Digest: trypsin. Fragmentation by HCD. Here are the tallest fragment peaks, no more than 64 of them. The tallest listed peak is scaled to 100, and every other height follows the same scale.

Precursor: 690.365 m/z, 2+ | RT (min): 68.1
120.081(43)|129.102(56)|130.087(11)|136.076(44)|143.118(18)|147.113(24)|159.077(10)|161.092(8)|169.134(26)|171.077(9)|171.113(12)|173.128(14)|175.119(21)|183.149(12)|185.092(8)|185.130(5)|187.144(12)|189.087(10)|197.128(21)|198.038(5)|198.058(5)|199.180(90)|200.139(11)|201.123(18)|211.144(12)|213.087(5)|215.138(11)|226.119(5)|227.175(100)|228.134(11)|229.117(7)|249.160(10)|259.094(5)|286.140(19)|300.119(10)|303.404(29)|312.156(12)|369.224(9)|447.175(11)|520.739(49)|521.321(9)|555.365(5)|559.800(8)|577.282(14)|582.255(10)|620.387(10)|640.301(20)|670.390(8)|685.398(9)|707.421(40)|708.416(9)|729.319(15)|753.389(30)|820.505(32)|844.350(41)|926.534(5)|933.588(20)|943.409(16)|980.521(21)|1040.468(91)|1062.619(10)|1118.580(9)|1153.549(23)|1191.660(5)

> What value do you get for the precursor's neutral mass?
First m/z − 1.00728, then × 2: 1378.715 Da.

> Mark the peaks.
m/z 120.08: F immonium
m/z 129.10: y1-H2O
m/z 130.09: y1-NH3
m/z 147.11: y1
m/z 169.13: internal-PV-CO
m/z 183.15: internal-LP-CO
m/z 197.13: internal-PV
m/z 199.18: a2
m/z 211.14: internal-LP
m/z 227.18: b2
m/z 312.16: internal-PVD
m/z 520.74: y9^2
m/z 577.28: y10^2
m/z 582.26: y5
m/z 729.32: y6
m/z 844.35: y7
m/z 943.41: y8
m/z 1040.47: y9
m/z 1153.55: y10

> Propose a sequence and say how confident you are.
IILPVDFTC[+57.0215]SSK
P(correct): 99%
Other candidates: -
Likely co-fragmented peptide: TSEELLSVAFRK [z=2] - b2 189.09, y4 521.32, y5 620.39, y6 707.42, y7 820.51, y8 933.59